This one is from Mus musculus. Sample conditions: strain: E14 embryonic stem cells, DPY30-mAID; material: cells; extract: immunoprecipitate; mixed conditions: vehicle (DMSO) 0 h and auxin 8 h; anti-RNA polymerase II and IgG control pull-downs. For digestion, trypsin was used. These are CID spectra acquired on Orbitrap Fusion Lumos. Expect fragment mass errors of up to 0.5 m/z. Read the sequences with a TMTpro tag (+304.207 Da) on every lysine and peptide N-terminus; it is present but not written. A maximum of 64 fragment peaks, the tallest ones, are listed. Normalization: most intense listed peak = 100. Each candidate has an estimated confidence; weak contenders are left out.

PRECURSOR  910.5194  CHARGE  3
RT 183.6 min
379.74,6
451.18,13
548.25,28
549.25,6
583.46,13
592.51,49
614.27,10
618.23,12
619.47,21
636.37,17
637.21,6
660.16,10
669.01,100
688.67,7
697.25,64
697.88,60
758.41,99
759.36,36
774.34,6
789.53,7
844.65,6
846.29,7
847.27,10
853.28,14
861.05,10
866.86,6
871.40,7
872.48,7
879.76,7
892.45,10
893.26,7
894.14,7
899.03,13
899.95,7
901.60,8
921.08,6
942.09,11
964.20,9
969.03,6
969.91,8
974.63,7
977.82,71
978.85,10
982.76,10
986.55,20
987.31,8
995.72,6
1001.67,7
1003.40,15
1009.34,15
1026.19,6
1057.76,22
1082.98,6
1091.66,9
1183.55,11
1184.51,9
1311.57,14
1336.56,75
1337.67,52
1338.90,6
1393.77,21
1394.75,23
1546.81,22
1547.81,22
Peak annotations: [(451.18, "y1+ +K"), (548.25, "y2+ +P"), (758.41, "y4+ +PL"), (379.74, "y4++"), (871.40, "y5+ +L"), (1183.55, "y8+ +PNT"), (592.51, "y8++"), (1393.77, "y10+ +PL"), (697.25, "y10++"), (861.05, "y13++ +NNV"), (1009.34, "b6+"), (1336.56, "b9+ +NNV"), (669.01, "b9++"), (1546.81, "b11+ +PL"), (774.34, "b11++"), (986.55, "b15++"), (1091.66, "b17++ +PL"), (901.60, "y14-H2O++"), (921.08, "b14-H2O++"), (1026.19, "b16-H2O++"), (549.25, "y2+ isotope"), (759.36, "y4+ isotope"), (1184.51, "y8+ isotope"), (1337.67, "b9+ isotope"), (1547.81, "b11+ isotope")]
Proposed peptides:
#1 M(ox)EDTLVNNVPLPNTLPLPK, 0.90
Modifications: oxidation on M1; Calculated monoisotopic mass: 2728.5330 Da; Matched intensity: 58%; Bonds covered: 7 of 18; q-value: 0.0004; Organism: Mus musculus; Residues whose order the peaks leave open: M1-V6, N7-V9, P10-L11, P12-T14, P16-L17